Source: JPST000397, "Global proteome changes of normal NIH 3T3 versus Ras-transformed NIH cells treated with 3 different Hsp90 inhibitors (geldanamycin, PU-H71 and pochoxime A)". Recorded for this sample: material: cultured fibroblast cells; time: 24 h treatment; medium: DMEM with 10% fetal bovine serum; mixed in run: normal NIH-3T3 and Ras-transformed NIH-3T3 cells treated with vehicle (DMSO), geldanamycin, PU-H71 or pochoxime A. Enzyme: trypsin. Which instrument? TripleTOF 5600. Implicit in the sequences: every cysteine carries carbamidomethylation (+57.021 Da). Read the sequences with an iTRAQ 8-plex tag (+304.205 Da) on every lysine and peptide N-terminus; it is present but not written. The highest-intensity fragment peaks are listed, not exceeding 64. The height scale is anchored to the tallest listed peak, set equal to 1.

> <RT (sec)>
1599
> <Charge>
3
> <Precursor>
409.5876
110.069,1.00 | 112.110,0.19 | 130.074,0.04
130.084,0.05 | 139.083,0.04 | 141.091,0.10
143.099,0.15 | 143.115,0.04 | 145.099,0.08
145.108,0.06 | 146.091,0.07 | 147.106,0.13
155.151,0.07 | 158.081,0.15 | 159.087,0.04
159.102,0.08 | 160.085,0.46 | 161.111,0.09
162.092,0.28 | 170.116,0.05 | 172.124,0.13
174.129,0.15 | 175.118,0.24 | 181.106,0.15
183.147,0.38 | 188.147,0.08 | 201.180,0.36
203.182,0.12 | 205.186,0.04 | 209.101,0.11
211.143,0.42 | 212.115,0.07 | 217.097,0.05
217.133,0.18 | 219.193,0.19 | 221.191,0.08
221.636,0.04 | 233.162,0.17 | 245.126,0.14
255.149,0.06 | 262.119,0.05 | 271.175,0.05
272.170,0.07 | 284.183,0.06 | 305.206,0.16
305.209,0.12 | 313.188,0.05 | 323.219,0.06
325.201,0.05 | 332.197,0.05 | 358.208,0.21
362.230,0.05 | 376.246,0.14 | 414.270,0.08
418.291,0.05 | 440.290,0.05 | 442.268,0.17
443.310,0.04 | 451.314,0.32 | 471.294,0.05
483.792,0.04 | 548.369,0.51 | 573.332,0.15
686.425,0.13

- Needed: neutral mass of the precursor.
  1225.741 Da; that is (m/z − 1.00728) times 3.

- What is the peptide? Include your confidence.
  HVLGILDR (confidence 90%)

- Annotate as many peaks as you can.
  110.069 H immonium
175.118 y_1
442.268 b_1
573.332 y_5
686.425 y_6
305.209 intact tag
414.270 a_1
271.175 b_2(2+)
221.636 b_1(2+)

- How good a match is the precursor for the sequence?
  The calculated m/z is 409.5889, so the error is -3.2 ppm.

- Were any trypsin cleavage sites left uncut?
  The peptide contains none.